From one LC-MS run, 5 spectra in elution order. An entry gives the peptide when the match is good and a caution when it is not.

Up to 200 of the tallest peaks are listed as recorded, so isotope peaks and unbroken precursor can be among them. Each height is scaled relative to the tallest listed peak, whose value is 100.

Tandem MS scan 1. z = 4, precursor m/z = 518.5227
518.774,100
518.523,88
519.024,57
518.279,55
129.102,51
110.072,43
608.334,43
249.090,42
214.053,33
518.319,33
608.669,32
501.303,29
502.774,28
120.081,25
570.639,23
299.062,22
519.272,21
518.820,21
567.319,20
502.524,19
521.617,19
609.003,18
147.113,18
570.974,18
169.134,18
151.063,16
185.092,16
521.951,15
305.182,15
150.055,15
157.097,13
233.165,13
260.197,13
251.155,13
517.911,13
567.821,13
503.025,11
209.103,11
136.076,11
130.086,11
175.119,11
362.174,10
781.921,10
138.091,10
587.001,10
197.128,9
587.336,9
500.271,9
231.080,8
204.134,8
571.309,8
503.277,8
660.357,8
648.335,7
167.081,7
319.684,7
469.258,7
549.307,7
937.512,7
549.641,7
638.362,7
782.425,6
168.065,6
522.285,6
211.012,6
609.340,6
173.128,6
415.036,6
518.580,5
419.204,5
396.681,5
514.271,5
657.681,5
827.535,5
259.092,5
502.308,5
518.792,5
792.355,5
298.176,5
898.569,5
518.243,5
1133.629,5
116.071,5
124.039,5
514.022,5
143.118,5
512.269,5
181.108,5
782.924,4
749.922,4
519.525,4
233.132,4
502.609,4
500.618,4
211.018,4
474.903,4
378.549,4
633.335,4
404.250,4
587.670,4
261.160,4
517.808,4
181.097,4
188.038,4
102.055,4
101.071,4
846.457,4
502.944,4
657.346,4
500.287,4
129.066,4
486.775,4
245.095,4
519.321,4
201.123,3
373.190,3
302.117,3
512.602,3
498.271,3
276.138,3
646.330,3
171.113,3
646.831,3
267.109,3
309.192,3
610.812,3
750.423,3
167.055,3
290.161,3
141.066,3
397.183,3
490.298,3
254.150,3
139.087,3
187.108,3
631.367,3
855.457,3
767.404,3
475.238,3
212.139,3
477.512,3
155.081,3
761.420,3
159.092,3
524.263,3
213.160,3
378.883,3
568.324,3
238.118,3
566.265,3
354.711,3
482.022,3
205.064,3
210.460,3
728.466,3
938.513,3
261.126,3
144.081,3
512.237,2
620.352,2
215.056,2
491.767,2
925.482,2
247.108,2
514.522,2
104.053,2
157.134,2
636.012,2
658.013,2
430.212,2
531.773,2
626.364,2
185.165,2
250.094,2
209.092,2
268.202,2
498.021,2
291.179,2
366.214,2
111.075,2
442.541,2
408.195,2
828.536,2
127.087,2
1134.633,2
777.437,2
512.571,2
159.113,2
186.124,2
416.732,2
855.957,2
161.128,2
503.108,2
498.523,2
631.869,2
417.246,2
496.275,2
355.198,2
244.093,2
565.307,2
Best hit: TM(+15.99)LFGPM(+15.99)KPVGLEHPVTGK [secure]
Ions assigned: prec++++ iso1 518.77; prec++++ 518.52; prec++++ iso2 519.02; y1-H2O 129.10; imm H 110.07; y17+++ 608.33; b2 249.09; y17+++ iso1 608.67; y5 501.30; prec-CH4SO++++ iso1 502.77; imm F 120.08; y16+++ 570.64; prec++++ iso3 519.27; y11++ 567.32; prec-CH4SO++++ 502.52; y15+++ 521.62; y17+++ iso2 609.00; y1 147.11; y16+++ iso1 570.97; internal PV-CO 169.13; b2-CH4SO 185.09; y15+++ iso1 521.95; y3 305.18; internal VG 157.10; internal LF-CO 233.17; y5++ 251.16; y11++ iso1 567.82; prec-CH4SO++++ iso2 503.03; y1-NH3 130.09; b3 362.17; y15++ 781.92; internal PV 197.13; b2-H2O 231.08; y2 204.13; y16+++ iso2 571.31; prec-CH4SO++++ iso3 503.28; y6++ 319.68; y9++ 469.26; y9 937.51; y6 638.36; y15++ iso1 782.43; y15+++ iso2 522.29; y17+++ iso3 609.34; internal VT-CO 173.13; prec-NH3++++ 514.27; y18+++ iso1 657.68; y5 iso1 502.31; b3-CH4SO 298.18; y11 1133.63; prec-H2O++++ 514.02; internal GL-CO 143.12; y15++ iso2 782.92; y15-CH4SO++ 749.92; internal M(+15.99)L-CO 233.13; y14+++ 502.61; y11+++ 378.55; internal PVGLEH 633.34; y4 404.25; internal LF 261.16; imm E 102.06; y16-H2O++ 846.46; y14+++ iso1 502.94; y18+++ 657.35; internal PM(+15.99) 245.10; internal VT 201.12; internal PM(+15.99)K 373.19; internal GPM(+15.99) 302.12; internal M(+15.99)K 276.14; internal GL 171.11; internal EH 267.11; y15-CH4SO++ iso1 750.42; internal PVG 254.15; y2-NH3 187.11; y12++ 631.37; y16++ 855.46; y7 767.40; internal GP 155.08; b14+++ 524.26; y11+++ iso1 378.88; y11++ iso2 568.32; b5 566.27; y9 iso1 938.51; internal M(+15.99)L 261.13; y6-H2O 620.35; prec-NH3++++ iso1 514.52; imm M 104.05; y18+++ iso2 658.01; internal GPM(+15.99)K 430.21; b2 iso1 250.09; imm H iso1 111.08; internal M(+15.99)LF 408.20; internal GP-CO 127.09; y11 iso1 1134.63; y2-H2O 186.12; y16++ iso1 855.96; y12++ iso1 631.87; internal PVGLE 496.28; internal PVTG 355.20

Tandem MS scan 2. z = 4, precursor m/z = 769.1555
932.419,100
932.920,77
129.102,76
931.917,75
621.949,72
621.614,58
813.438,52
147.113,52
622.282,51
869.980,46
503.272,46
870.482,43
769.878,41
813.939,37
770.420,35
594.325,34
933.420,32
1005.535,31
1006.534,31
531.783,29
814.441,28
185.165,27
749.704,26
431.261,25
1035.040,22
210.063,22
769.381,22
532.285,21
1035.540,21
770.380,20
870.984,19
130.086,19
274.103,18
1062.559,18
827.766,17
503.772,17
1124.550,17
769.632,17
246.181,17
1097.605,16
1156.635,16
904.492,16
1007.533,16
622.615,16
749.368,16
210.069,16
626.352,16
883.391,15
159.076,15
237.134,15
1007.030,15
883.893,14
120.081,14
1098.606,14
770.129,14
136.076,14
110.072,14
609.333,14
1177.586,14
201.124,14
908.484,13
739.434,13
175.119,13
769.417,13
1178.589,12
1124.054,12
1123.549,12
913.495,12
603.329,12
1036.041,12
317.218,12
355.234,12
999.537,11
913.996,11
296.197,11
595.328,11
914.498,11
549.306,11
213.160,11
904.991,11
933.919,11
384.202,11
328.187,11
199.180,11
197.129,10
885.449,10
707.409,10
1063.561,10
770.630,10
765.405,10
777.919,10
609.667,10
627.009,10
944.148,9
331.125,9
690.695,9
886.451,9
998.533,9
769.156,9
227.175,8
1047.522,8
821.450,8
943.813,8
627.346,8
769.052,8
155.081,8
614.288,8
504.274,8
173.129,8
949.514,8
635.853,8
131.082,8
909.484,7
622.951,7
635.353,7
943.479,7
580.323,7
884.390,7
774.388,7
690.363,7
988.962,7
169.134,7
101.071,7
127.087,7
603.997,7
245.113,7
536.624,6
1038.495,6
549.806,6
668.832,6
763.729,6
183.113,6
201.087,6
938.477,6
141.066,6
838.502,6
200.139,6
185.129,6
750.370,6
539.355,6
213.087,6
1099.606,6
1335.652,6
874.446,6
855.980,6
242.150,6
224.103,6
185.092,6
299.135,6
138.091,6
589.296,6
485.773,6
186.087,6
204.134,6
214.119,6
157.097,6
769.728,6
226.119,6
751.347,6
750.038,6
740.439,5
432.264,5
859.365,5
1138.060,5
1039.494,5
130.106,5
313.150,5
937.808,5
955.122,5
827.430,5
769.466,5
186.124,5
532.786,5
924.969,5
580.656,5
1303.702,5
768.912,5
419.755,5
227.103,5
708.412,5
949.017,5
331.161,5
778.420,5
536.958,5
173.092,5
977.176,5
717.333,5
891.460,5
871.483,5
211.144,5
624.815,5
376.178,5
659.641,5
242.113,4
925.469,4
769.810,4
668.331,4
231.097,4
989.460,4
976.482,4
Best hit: SDKPVVIVGSMRPSTAISADGPSNLYNAVK [secure]
Ions assigned: y1-H2O 129.10; b16++ 813.44; y1 147.11; b17++ 869.98; y9++ 503.27; b17++ iso1 870.48; b16++ iso1 813.94; y5 594.33; y9 1005.54; y9 iso1 1006.53; y10++ 531.78; b16++ iso2 814.44; y4 431.26; b21++ 1035.04; y10++ iso1 532.29; b21++ iso1 1035.54; b17++ iso2 870.98; y1-NH3 130.09; internal SAD 274.10; y10 1062.56; y9++ iso1 503.77; y2 246.18; b18-H2O++ 904.49; y9 iso2 1007.53; b6 626.35; imm Y 136.08; b18+++ 609.33; y11 1177.59; y8 908.48; b7 739.43; y11 iso1 1178.59; b18++ 913.50; b21++ iso2 1036.04; y3 317.22; b18++ iso1 914.00; internal PVV 296.20; y5 iso1 595.33; b18++ iso2 914.50; b18-H2O++ iso1 904.99; y6 707.41; y10 iso1 1063.56; b15++ 777.92; b18+++ iso1 609.67; b28+++ iso2 944.15; internal SADG 331.13; b21+++ iso1 690.70; prec++++ 769.16; y7 821.45; b28+++ iso1 943.81; y9++ iso2 504.27; b19++ iso1 949.51; b12++ iso1 635.85; y8 iso1 909.48; b12++ 635.35; b28+++ 943.48; b17+++ 580.32; b21+++ 690.36; y13++ iso1 668.83; b8 838.50; y13 1335.65; internal GPS-H2O 224.10; internal PSN 299.14; y11++ 589.30; b7 iso1 740.44; y4 iso1 432.26; y1-H2O iso1 130.11; b3-H2O 313.15; b25+++ 827.43; y10++ iso2 532.79; b17+++ iso1 580.66; b8++ 419.76; y6 iso1 708.41; b19++ 949.02; b3 331.16; b15++ iso1 778.42; y8-NH3 891.46; b17++ iso3 871.48; y12++ 624.82; internal GPS 242.11; y13++ 668.33

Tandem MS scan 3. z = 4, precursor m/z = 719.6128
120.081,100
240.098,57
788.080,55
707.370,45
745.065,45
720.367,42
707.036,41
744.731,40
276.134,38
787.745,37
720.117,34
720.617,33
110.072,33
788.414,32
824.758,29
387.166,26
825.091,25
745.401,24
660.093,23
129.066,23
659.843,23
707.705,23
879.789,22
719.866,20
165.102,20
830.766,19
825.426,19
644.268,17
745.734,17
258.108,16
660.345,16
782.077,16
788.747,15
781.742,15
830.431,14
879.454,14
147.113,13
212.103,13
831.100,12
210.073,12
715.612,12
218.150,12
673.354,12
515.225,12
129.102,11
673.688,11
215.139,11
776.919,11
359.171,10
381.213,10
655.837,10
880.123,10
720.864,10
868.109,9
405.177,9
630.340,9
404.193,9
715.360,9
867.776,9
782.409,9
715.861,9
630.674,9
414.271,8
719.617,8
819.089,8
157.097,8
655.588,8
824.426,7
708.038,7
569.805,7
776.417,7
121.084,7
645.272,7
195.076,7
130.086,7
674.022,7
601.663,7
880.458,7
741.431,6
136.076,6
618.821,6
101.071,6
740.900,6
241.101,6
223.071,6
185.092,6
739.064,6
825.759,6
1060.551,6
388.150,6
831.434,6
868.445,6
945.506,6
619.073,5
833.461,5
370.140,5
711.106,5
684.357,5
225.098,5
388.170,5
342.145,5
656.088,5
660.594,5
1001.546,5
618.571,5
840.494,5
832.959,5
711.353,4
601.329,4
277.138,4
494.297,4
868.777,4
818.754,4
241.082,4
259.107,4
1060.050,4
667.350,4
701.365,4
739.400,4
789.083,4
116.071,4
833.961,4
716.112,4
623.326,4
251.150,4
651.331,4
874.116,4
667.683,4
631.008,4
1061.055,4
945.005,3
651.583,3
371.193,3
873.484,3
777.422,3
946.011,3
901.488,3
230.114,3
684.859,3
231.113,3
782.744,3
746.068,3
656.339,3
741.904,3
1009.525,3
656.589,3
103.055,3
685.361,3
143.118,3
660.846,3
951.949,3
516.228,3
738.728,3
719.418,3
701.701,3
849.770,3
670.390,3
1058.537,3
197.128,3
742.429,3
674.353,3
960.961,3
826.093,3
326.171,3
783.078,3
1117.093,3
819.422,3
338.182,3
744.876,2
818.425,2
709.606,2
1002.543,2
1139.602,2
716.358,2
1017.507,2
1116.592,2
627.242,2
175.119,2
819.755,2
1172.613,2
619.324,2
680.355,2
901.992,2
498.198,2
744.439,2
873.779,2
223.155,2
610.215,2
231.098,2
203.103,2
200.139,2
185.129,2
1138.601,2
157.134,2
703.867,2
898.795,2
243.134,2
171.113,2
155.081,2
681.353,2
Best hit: (-17.03)-QQFQELTESHLALSAAHQELHLYAK [secure]
Ions assigned: imm F 120.08; b2 240.10; y21+++ iso1 788.08; y19+++ iso1 707.37; y20+++ iso1 745.07; prec++++ iso3 720.37; y19+++ 707.04; y20+++ 744.73; internal QF 276.13; y21+++ 787.75; prec++++ iso2 720.12; imm H 110.07; y21+++ iso2 788.41; b3 387.17; y20+++ iso2 745.40; y23++++ iso1 660.09; y23++++ 659.84; y19+++ iso2 707.71; y23+++ iso1 879.79; prec++++ iso1 719.87; y22+++ iso1 830.77; b5 644.27; y20+++ iso3 745.73; internal QE 258.11; y23++++ iso2 660.35; y21+++ iso3 788.75; y22+++ 830.43; y23+++ 879.45; y1 147.11; a2 212.10; y22+++ iso2 831.10; prec-NH3++++ iso1 715.61; y2 218.15; y18+++ 673.35; b4 515.23; y1-H2O 129.10; y18+++ iso1 673.69; internal LT 215.14; y14++ iso1 776.92; a3 359.17; y3 381.21; y23+++ iso2 880.12; internal FQE 405.18; y17+++ 630.34; internal QFQ 404.19; prec-NH3++++ 715.36; prec-NH3++++ iso2 715.86; y17+++ iso1 630.67; prec++++ 719.62; y19+++ iso3 708.04; y9++ 569.81; y14++ 776.42; imm F iso1 121.08; b5 iso1 645.27; y1-NH3 130.09; y18+++ iso2 674.02; y16+++ iso1 601.66; y23+++ iso3 880.46; imm Y 136.08; imm Q 101.07; y13++ 740.90; b2 iso1 241.10; b2-NH3 223.07; y19++ iso1 1060.55; y22+++ iso3 831.43; y17++ iso1 945.51; y15++ iso1 833.46; b3-NH3 370.14; y12++ 684.36; internal SH 225.10; b3 iso1 388.17; y23++++ iso3 660.59; y8 1001.55; y15++ 832.96; y16+++ 601.33; internal QF iso1 277.14; y4 494.30; y19++ 1060.05; y15++ iso2 833.96; prec-NH3++++ iso3 716.11; internal HL 251.15; y17+++ iso2 631.01; y19++ iso2 1061.06; y17++ 945.01; internal QEL 371.19; y7 873.48; y14++ iso2 777.42; y17++ iso2 946.01; y16++ 901.49; internal SAA 230.11; y12++ iso1 684.86; y18++ 1009.53; y12++ iso2 685.36; b4 iso1 516.23; internal LT-H2O 197.13; y18+++ iso3 674.35; y20++ iso1 1117.09; internal SHL 338.18; y8 iso1 1002.54; y9 iso1 1139.60; y20++ 1116.59; b5-NH3 627.24; y16++ iso1 901.99; b4-NH3 498.20; y6 744.44; internal HL-CO 223.16; internal TE 231.10; internal TE-CO 203.10; y2-H2O 200.14; internal LA 185.13; y9 1138.60; internal LA-CO 157.13; internal EL 243.13

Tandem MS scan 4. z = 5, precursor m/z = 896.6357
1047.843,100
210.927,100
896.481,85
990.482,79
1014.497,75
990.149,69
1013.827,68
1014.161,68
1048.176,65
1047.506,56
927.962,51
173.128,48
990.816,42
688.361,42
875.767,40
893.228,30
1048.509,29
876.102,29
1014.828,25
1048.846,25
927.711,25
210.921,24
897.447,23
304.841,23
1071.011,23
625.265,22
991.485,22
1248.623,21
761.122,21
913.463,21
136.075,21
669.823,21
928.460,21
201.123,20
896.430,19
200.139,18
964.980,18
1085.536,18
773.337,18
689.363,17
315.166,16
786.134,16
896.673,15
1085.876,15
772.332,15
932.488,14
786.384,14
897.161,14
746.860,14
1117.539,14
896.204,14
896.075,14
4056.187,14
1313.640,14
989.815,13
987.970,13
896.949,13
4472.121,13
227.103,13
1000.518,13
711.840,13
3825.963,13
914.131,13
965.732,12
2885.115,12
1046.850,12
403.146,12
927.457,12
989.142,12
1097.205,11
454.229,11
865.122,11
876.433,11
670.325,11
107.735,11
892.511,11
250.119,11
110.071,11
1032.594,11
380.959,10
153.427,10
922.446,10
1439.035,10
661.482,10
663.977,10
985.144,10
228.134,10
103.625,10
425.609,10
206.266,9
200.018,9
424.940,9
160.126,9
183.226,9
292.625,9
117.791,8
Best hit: unidentified

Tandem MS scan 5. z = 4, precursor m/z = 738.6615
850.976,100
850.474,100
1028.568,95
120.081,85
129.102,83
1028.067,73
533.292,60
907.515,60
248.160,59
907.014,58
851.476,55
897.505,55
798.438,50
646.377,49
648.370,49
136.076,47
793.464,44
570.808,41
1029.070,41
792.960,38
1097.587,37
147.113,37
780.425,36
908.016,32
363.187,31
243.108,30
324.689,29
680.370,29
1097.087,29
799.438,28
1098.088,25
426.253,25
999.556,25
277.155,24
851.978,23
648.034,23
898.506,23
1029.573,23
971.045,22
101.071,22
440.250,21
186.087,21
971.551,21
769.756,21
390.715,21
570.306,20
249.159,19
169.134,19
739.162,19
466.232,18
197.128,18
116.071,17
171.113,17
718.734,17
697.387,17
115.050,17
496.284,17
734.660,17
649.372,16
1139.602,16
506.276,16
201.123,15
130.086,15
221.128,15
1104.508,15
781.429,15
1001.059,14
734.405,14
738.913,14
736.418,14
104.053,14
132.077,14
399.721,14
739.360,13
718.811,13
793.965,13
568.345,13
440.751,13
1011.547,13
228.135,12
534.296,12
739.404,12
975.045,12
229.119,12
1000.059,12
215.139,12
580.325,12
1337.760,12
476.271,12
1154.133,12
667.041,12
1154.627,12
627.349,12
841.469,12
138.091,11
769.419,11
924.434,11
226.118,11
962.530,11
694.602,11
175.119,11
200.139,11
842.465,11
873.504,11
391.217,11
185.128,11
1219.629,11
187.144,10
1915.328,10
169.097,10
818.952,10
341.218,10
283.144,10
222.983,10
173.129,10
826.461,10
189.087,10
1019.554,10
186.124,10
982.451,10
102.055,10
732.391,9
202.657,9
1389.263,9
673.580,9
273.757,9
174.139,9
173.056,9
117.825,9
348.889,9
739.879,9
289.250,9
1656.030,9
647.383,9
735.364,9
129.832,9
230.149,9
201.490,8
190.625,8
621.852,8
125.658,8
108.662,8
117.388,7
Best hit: KPQTIETVGGQIDIRPTLMNLLGIDTK [secure]
Ions assigned: y15++ iso1 850.98; y15++ 850.47; y19++ iso1 1028.57; y1-H2O 129.10; y19++ 1028.07; y5 533.29; y16++ iso1 907.52; y2 248.16; y16++ 907.01; y15++ iso2 851.48; b8 897.51; b7 798.44; y6 646.38; y14++ iso1 793.46; y19++ iso2 1029.07; y14++ 792.96; b20++ iso1 1097.59; y1 147.11; b7-H2O 780.43; y16++ iso2 908.02; y3 363.19; internal GGQ 243.11; b20++ 1097.09; b7 iso1 799.44; b20++ iso2 1098.09; y18++ 999.56; y15++ iso3 851.98; b8 iso1 898.51; y19++ iso3 1029.57; y17++ 971.05; imm Q 101.07; b8-H2O++ 440.25; internal GQ 186.09; y17++ iso1 971.55; b21+++ iso1 769.76; b7-H2O++ 390.72; b11++ 570.31; internal TI-H2O 197.13; y2-NH3++ 116.07; internal LG 171.11; y20+++ 718.73; b6 697.39; internal GG 115.05; prec-NH3++++ iso1 734.66; b11 1139.60; b10++ 506.28; internal TV 201.12; y1-NH3 130.09; b7-H2O iso1 781.43; prec-NH3++++ 734.41; y13++ 736.42; imm M 104.05; b7++ 399.72; y14++ iso2 793.97; b5 568.35; b8-H2O++ iso1 440.75; b10 1011.55; b4++ 228.14; y5 iso1 534.30; internal ID 229.12; y18++ iso1 1000.06; internal TI 215.14; y4 476.27; y15-H2O++ 841.47; b21+++ 769.42; internal PQ 226.12; y17-NH3++ 962.53; y8 873.50; b7-H2O++ iso1 391.22; internal TI-CO 187.14; b3-NH3++ 169.10; b15++ 818.95; internal NLL 341.22; internal TV-CO 173.13; y19-NH3++ 1019.55; imm E 102.06; b14-NH3++ 732.39; y6 iso1 647.38; y2-H2O 230.15

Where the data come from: The material is from Bacillus subtilis subsp. subtilis str. 168. In-cell DSSO crosslinking, lysis, insoluble debris fraction, tryptic digestion, SCX enrichment/fractionation then peptide SEC; LC-MS/MS on Q Exactive HF with Ultimate 3000 UHPLC. The sample: strain: 168; material: cell debris (insoluble fraction); treatment: in-cell crosslinking with DSSO; fraction: SCX 09. Digestion of the proteins employed trypsin. MS/MS acquired on Q Exactive HF.